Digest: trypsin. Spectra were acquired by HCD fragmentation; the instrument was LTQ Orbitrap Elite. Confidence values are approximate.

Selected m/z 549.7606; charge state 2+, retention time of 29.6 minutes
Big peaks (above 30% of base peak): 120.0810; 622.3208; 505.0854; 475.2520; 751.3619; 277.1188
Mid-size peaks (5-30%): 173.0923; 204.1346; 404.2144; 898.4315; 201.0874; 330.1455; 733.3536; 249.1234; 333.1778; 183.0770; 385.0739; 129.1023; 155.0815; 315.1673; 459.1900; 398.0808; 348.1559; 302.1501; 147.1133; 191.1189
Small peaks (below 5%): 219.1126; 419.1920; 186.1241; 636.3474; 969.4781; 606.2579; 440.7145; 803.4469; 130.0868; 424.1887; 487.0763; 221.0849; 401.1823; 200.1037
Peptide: EAFQ[Deamidated]FAAEGK (99%)
Elemental formula: C50H71N11O17; Precursor mass error: +3.4 ppm; Intensity explained: 84%; Bonds covered: 9 of 9
Ions assigned: 120.0810 = imm F | 129.1023 = y1-H2O | 130.0868 = y1-NH3 | 147.1133 = y1 | 173.0923 = a2 | 183.0770 = b2-H2O | 186.1241 = y2-H2O | 191.1189 = int. AF-CO | 201.0874 = b2 | 204.1346 = y2 | 219.1126 = int. AF | 249.1234 = int. FQ[Deamidated]-CO | 277.1188 = int. FQ[Deamidated] | 315.1673 = y3-H2O | 330.1455 = b3-H2O | 333.1778 = y3 | 348.1559 = b3 | 404.2144 = y4 | 419.1920 = int. Q[Deamidated]FAA | 424.1887 = int. FQ[Deamidated]F | 440.7145 = y8-H2O^2 | 459.1900 = b4-H2O | 475.2520 = y5 | 606.2579 = b5-H2O | 622.3208 = y6 | 733.3536 = y7-H2O | 751.3619 = y7 | 898.4315 = y8 | 969.4781 = y9